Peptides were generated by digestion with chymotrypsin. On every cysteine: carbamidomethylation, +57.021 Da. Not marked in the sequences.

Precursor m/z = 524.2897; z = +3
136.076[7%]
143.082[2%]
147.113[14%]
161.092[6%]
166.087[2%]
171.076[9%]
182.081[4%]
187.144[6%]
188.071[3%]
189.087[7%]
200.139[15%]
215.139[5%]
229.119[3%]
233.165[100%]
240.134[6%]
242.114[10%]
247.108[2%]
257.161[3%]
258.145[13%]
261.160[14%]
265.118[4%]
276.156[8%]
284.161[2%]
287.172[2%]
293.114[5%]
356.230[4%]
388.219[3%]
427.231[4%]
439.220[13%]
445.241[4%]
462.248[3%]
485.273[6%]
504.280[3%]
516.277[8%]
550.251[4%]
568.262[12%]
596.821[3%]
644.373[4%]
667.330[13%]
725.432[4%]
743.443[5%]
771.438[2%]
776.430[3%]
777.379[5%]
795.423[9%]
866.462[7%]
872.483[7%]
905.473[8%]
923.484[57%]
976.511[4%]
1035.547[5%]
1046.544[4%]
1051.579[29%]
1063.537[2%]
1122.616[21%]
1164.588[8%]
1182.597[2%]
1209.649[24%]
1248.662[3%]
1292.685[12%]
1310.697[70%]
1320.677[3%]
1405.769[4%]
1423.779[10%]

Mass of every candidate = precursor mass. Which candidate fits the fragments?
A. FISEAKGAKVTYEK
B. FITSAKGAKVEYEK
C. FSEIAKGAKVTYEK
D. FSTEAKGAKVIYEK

Chosen: B (FITSAKGAKVEYEK). Matching b and y ions: 6 for A, 16 for B, 4 for C and 4 for D.

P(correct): 0.99
Assignments:
233.165,a2
1310.697,y12
923.484,y8
1051.579,y9
1209.649,y11
1122.616,y10
200.139,internal AK
147.113,y1
261.160,b2
439.220,y3
667.330,y5
258.145,y2-H2O
568.262,y4
1292.685,y12-H2O
1423.779,y13
171.076,internal TS-H2O
795.423,y6
276.156,y2
905.473,y8-H2O
189.087,internal TS
866.462,y7
136.076,Y immonium
187.144,internal IT-CO
161.092,internal TS-CO
215.139,internal IT
293.114,internal EY
550.251,y4-H2O
356.230,internal GAKV
1405.769,y13-H2O
265.118,internal EY-CO
462.248,y8++
257.161,internal AKG
776.430,b8
229.119,internal VE
388.219,internal TSAK
596.821,y11-NH3++
287.172,internal SAK